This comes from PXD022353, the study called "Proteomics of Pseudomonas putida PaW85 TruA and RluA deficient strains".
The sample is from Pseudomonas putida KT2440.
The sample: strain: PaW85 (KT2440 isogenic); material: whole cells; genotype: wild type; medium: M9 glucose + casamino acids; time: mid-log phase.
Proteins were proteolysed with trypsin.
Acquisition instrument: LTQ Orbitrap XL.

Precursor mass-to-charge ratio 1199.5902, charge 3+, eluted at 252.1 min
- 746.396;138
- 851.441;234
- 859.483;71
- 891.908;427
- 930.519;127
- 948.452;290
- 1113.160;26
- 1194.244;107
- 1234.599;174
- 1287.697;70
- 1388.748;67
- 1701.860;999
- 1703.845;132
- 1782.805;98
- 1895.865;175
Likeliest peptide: RKDC[Carbamidomethyl]EEVGFISQAFDLPSETTQQALTELIDR
Est. probability: 0.90
PTMs: carbamidomethylation on C4; Cleavages seen: 8 of 30; Organism: Pseudomonas putida; Precursor neutral mass: 3595.749 Da; Order not shown by the fragments: R1-I10, S11-D15, P17-E19, T21-Q23, T26-R31
Interpreted peaks: y6+ 746.396 | y15++ 851.441 | y7+ 859.483 | b15++ 891.908 | y8+ 930.519 | b16++ 948.452 | b10+ 1234.599 | y11+ 1287.697 | y12+ 1388.748 | y15+ 1701.860 | b15+ 1782.805 | b16+ 1895.865